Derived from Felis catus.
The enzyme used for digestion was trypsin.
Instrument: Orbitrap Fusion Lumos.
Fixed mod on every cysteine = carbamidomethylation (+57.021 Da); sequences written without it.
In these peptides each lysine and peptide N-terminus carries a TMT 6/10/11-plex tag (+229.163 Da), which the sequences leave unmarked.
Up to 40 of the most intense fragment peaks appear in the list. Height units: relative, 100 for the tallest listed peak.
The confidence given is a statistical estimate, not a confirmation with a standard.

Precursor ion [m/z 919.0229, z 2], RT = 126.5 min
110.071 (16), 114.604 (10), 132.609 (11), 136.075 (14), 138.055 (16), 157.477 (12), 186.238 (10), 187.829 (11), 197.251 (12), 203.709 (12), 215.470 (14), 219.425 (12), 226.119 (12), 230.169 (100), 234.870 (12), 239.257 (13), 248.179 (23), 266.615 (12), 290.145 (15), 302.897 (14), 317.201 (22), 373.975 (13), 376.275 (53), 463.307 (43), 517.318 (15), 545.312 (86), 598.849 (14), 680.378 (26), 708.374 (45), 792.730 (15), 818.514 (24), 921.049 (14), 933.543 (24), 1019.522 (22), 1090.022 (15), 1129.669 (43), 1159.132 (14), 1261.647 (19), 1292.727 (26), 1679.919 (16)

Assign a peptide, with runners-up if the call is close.
SVEYPVDLEISK
Assignment confidence: 0.99

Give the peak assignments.
- imm Y, 136.075
- cleaved tag, 230.169
- b1+, 317.201
- y1+, 376.275
- y2+, 463.307
- a3+, 517.318
- b3+, 545.312
- a4+, 680.378
- b4+, 708.374
- y5+, 818.514
- y6+, 933.543
- b7+, 1019.522
- y8+, 1129.669
- b9+, 1261.647
- y9+, 1292.727